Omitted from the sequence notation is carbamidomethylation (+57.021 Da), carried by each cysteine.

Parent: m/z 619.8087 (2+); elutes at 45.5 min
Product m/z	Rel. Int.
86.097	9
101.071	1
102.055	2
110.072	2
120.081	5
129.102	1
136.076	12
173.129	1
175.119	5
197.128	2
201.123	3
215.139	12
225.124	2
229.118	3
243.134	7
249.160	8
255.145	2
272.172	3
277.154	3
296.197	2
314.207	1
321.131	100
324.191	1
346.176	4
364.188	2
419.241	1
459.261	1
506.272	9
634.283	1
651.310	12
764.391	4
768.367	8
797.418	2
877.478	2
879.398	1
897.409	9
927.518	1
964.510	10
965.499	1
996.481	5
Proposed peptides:
  ELVEFDSFPR 0.99
Mods: none; Measured neutral mass: 1237.603 Da; Stretches of unproven order: E1-L2, F5-D6
Explained peaks: 86.097 immonium L/I; 102.055 a1; 120.081 immonium F; 175.119 y1; 215.139 a2; 225.124 b2-H2O; 243.134 b2; 255.145 y2-NH3; 272.172 y2; 314.207 a3; 324.191 b3-H2O; 419.241 y3; 506.272 y4; 768.367 y6; 879.398 y7-H2O; 897.409 y7; 996.481 y8

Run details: The peptides result from digestion with trypsin. Fragment spectra were generated by HCD and measured on Q Exactive HF.